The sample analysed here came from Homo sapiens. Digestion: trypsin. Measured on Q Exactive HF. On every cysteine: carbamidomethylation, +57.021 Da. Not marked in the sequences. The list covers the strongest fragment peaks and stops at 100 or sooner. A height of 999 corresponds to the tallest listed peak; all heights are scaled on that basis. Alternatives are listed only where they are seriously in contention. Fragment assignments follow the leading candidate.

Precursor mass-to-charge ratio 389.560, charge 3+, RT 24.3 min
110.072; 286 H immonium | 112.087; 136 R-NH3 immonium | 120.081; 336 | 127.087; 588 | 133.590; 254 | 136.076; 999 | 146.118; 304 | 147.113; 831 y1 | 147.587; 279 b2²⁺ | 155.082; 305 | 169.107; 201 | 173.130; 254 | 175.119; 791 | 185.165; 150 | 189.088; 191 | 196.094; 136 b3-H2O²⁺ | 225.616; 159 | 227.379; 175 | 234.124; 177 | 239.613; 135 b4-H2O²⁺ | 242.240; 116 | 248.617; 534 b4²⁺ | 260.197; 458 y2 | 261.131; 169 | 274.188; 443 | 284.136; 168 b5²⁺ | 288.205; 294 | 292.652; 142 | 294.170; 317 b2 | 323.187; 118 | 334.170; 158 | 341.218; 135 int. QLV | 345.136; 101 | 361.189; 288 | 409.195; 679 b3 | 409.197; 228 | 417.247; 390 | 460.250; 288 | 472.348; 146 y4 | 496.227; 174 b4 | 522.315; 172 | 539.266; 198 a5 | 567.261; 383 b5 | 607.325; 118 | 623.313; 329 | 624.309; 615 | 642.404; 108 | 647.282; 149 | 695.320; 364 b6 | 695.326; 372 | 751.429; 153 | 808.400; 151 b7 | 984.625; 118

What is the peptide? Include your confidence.
RHDSAQLVLK (confidence 99%)

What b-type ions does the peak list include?
b2, b3, b4, b5, b6 and b7.

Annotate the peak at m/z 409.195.
The peak at m/z 409.195 is assigned to b3, which represents the first 3 residues (RHD), charge 1+.